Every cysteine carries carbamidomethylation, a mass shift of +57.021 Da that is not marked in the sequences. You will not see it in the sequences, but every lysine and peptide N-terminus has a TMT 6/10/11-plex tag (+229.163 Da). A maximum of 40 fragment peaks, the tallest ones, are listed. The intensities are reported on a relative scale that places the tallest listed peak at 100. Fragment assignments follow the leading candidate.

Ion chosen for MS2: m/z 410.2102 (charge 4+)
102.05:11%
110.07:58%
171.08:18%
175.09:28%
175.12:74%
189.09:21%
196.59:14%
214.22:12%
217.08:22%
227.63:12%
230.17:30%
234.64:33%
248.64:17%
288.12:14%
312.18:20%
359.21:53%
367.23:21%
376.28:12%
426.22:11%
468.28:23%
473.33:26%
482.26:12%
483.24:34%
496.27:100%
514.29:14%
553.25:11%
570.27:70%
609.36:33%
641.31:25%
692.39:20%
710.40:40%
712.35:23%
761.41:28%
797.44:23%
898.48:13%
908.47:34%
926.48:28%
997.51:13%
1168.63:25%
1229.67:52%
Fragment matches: 175.12 y1 +R | 312.18 y2 +H | 426.22 y3 +N | 483.24 y4 +G | 570.27 y5 +S | 641.31 y6 +A | 712.35 y7 +A | 359.21 b1 +E | 496.27 b2 +H | 248.64 b2++ | 609.36 b3 +L | 710.40 b4 +T | 797.44 b5 +S | 926.48 b6 +E | 997.51 b7 +A | 553.25 y5-NH3 | 692.39 b4-H2O | 908.47 b6-H2O | 468.28 a2 | 898.48 a6 | 171.08 internal-TS-H2O | 189.09 internal-TS | 217.08 internal-SE | 288.12 internal-SEA | 102.05 immonium E | 110.07 immonium H | 230.17 whole tag
Peptide candidates:
* EHLTSEAASGNHR | near certain
Molecular formula: C64[13C]4H109N22[15N]O24
Calculated mass: 1636.8120 Da
Precursor error: -0.2 ppm
Intensity explained: 74%
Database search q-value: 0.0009
Taxon: Homo sapiens

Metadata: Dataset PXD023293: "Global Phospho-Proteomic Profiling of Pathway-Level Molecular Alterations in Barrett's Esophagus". The sample under study is from Homo sapiens. enzyme=trypsin. MS used: Q Exactive HF-X. These are deconvoluted peaks, so an ion of higher charge, the precursor included, can appear at its 1+ m/z.